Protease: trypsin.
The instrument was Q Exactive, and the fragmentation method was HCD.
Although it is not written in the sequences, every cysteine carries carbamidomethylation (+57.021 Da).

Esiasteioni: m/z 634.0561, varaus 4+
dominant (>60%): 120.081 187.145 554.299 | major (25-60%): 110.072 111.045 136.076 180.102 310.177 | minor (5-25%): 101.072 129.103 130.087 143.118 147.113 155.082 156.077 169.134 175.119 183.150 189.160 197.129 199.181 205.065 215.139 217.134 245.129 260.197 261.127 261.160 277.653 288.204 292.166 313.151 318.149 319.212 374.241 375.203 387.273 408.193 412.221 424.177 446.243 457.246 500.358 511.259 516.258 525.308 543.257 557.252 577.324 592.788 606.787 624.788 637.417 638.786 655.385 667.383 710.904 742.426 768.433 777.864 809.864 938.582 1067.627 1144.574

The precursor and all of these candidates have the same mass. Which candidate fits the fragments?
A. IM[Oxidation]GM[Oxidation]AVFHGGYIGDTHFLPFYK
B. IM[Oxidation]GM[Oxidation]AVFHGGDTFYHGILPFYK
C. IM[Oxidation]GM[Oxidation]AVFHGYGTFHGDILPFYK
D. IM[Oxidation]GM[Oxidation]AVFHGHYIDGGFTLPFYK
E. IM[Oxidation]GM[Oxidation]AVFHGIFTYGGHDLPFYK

The answer is IM[Oxidation]GM[Oxidation]AVFHGHYIDGGFTLPFYK, option D.

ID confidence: near certain, 99%
Peak identities:
110.072: immonium H
120.081: immonium F
129.103: y_1-H2O
130.087: y_1-NH3
136.076: immonium Y
147.113: y_1
187.145: int TL-CO
197.129: b_2-CH4SO
205.065: int M[Oxidation]G
215.139: int TL
217.134: int PF-CO
245.129: int PF
261.127: b_2
277.653: y_4 2+
292.166: y_2-H2O
310.177: y_2
318.149: b_3
408.193: int PFY
457.246: y_3
554.299: y_4
557.252: b_10 2+
638.786: b_11 2+
667.383: y_5
768.433: y_6
809.864: b_15 2+
1144.574: y_10